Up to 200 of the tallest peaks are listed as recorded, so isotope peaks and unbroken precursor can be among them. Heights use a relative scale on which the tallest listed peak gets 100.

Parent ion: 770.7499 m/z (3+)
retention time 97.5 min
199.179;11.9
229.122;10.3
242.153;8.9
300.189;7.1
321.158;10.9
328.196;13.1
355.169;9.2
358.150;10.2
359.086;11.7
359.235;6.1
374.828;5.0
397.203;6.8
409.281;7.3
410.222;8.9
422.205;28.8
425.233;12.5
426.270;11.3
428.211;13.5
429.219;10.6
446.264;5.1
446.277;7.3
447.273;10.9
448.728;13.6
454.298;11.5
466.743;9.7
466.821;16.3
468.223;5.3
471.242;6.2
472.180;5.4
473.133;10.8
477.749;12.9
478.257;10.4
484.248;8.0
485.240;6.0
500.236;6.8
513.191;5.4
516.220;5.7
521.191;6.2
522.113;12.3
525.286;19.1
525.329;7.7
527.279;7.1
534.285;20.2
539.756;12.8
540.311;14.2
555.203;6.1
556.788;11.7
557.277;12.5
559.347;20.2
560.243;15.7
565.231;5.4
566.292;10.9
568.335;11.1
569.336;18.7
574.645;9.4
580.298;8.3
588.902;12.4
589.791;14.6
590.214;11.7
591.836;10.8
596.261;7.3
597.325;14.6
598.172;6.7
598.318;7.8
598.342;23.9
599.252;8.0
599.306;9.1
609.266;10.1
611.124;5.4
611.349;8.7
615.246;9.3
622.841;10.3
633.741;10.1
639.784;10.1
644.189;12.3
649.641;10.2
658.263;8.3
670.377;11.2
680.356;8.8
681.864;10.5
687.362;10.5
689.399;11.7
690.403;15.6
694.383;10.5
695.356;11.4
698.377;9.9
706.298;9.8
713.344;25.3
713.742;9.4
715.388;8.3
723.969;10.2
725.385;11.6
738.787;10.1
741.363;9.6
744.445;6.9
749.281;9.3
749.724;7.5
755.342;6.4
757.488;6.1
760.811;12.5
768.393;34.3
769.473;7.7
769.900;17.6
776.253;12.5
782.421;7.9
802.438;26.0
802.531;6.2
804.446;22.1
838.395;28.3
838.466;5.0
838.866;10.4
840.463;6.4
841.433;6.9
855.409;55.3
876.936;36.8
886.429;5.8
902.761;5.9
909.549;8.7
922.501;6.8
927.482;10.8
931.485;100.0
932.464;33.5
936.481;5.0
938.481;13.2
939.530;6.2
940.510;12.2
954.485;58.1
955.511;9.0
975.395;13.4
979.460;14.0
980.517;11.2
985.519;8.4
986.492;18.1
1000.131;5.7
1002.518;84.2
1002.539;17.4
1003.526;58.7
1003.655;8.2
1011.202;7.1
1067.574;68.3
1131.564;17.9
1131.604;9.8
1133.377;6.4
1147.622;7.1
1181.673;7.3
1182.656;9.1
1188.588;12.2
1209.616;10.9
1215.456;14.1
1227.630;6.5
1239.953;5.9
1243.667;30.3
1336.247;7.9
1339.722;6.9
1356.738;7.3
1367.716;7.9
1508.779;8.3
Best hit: LQGGQIEEVILQAENELSLAR (probable)
PTMs: none | Formula: C99H168N28O35 | Share of listed intensity explained: 34% | Cleavages seen: 12 of 20 | Measured neutral mass: 2309.228 Da | Residues whose order the peaks leave open: L1-Q2, G3-Q5, L11-Q12, N15-E16, L19-R21
Annotated peaks:
m/z 359.235: y3
m/z 446.277: y4
m/z 559.347: y5
m/z 802.438: y7
m/z 931.485: y8
m/z 1002.518: y9
m/z 1243.667: y11
m/z 1356.738: y12
m/z 242.153: b2
m/z 484.248: b5
m/z 597.325: b6
m/z 855.409: b8
m/z 954.485: b9
m/z 1067.574: b10
m/z 1508.779: b14
m/z 670.377: y6-H2O
m/z 556.788: y10-H2O^2
m/z 557.277: y10-NH3^2
m/z 1339.722: y12-NH3
m/z 580.298: b6-NH3
m/z 838.395: b8-NH3
m/z 936.481: b9-H2O
m/z 569.336: a6
m/z 426.270: internal ILQA
m/z 428.211: internal GQIE
m/z 454.298: internal VILQ
m/z 471.242: internal IEEV
m/z 500.236: internal QIEE
m/z 1003.526: y9+i

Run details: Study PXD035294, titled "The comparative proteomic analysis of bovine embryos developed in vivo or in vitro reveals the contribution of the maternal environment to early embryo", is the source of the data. Organism of origin: Bos taurus. Sample conditions: material: pool of 4 embryos; time: 8-12 cell stage. Protein digestion was performed with trypsin. Note that the instrument was timsTOF.